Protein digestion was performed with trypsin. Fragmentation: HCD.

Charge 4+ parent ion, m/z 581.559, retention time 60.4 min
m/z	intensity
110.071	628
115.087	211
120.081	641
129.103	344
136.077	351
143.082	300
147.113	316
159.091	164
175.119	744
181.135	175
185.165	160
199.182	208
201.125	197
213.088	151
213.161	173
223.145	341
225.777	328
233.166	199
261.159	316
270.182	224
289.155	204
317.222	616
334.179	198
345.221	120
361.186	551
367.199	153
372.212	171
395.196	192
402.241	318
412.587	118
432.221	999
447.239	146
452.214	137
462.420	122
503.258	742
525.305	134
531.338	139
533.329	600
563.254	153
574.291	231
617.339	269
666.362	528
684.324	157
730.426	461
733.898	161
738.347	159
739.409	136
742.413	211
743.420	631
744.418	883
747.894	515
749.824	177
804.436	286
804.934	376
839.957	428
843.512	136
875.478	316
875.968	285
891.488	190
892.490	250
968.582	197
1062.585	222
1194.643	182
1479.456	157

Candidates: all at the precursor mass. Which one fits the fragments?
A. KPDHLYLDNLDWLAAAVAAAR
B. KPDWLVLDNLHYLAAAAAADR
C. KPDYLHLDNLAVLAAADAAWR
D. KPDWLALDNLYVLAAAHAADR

Candidate B: KPDWLVLDNLHYLAAAAAADR. Count the b and y ions that match: 1 for A, 12 for B, 2 for C and 3 for D.

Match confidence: firm, 99%
Peaks accounted for: 110.07 = Imm-H; 136.08 = Imm-Y; 159.09 = Imm-W; 175.12 = y(1); 361.19 = y(3); 432.22 = y(4); 503.26 = y(5); 574.29 = y(6); 666.36 = b(11)^2+; 739.41 = b(6); 747.89 = b(12)^2+; 804.44 = b(13)^2+; 804.93 = b(13)^2+ M+1; 839.96 = b(14)^2+; 875.48 = b(15)^2+; 1194.64 = b(10)